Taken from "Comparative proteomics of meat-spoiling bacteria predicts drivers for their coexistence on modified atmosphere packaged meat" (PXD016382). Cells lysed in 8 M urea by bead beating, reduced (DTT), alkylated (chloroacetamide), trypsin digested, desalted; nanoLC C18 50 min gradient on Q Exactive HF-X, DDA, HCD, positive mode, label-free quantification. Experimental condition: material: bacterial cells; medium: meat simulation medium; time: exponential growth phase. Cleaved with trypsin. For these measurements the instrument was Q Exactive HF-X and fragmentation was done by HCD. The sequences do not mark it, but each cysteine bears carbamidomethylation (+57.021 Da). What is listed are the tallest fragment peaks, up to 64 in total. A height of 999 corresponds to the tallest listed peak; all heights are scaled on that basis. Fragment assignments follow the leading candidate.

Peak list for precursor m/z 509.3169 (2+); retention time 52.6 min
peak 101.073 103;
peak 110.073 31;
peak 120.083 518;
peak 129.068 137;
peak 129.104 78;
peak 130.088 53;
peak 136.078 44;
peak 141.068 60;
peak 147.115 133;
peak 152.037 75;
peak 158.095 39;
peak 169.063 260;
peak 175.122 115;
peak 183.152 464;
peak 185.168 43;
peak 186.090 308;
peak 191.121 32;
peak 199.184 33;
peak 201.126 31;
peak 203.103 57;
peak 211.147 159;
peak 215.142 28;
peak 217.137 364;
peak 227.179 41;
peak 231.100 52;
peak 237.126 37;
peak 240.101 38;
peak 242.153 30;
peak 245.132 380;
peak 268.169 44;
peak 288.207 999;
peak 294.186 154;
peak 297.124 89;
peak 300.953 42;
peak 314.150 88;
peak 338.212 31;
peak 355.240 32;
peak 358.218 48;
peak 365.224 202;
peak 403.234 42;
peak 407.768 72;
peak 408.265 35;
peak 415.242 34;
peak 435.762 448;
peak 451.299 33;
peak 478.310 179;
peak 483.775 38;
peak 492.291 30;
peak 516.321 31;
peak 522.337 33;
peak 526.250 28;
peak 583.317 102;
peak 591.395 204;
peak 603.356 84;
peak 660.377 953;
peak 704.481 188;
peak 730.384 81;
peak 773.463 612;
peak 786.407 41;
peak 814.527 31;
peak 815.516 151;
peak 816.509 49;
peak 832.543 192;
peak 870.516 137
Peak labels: 147.115 is y1, 294.186 is y2, 365.224 is y3, 478.310 is y4, 591.395 is y5, 704.481 is y6, 832.543 is y7, 186.090 is b2, 314.150 is b3, 129.104 is y1-H2O, 130.088 is y1-NH3, 815.516 is y7-NH3, 408.265 is y7-NH3²⁺, 169.063 is b2-NH3, 297.124 is b3-NH3, 158.095 is a2, 355.240 is internal QLL, 101.073 is immonium Q, 120.083 is immonium F
Call: GQQLLLAFK (99%)
Theoretical neutral mass: 1016.6019 Da; Share of listed intensity explained: 32%; Protein's organism: Brochothrix thermosphacta; Observed mass: 1016.619 Da; Residues whose order the peaks leave open: G1-Q2
Another precursor seems to contribute: FPIGSIDIR, charge 2, m/z 509.30; its peaks: 175.122 is y1, 245.132 is b2, 288.207 is y2, 358.218 is b3, 403.234 is y3, 415.242 is b4, 516.321 is y4, 603.356 is y5, 660.377 is y6, 730.384 is b7, 773.463 is y7, 870.516 is y8